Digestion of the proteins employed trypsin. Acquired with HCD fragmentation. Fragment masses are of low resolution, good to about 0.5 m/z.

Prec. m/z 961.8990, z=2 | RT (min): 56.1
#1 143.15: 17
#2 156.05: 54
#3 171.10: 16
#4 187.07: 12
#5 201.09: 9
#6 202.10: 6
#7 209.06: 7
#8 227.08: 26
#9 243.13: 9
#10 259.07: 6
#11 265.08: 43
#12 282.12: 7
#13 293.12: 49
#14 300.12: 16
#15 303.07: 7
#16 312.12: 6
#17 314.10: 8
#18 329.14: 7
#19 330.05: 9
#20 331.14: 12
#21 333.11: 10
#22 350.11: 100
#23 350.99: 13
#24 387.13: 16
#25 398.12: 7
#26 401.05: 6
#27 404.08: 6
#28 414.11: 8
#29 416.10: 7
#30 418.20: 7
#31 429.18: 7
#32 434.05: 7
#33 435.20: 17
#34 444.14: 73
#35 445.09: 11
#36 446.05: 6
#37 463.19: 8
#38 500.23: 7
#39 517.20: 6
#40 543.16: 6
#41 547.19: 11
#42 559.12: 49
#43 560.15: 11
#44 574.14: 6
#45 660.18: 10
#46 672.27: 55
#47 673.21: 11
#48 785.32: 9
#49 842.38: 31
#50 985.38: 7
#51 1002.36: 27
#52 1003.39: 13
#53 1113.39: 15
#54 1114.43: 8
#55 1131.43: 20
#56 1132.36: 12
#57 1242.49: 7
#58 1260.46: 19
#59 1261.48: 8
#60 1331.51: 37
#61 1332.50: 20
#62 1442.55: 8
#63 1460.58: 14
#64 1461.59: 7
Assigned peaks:
156.05 y1
227.08 y2
387.13 y3
444.14 y4
559.12 y5
672.27 y6
785.32 y7
842.38 y8
1002.36 y9
1131.43 y10
1260.46 y11
1331.51 y12
1460.58 y13
293.12 b2
350.11 b3
463.19 b4
209.06 y2-H2O
985.38 y9-NH3
1113.39 y10-H2O
1242.49 y11-H2O
1442.55 y13-H2O
333.11 b3-NH3
574.14 b5-H2O
265.08 a2
435.20 a4
350.99 b3 M+1
560.15 y5 M+1
673.21 y6 M+1
1003.39 y9 M+1
1114.43 y10-H2O M+1
1132.36 y10 M+1
1261.48 y11 M+1
1332.50 y12 M+1
Ranking:
1) YEGLEAEEC(+57.02)GILDGC(+57.02)AH, 0.99
Formula: C79H119N21O31S2; Monoisotopic mass: 1921.7822 Da; Explained intensity: 75%; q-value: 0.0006; Termini: one end was not made by the enzyme; Order not shown by the fragments: Y1-E2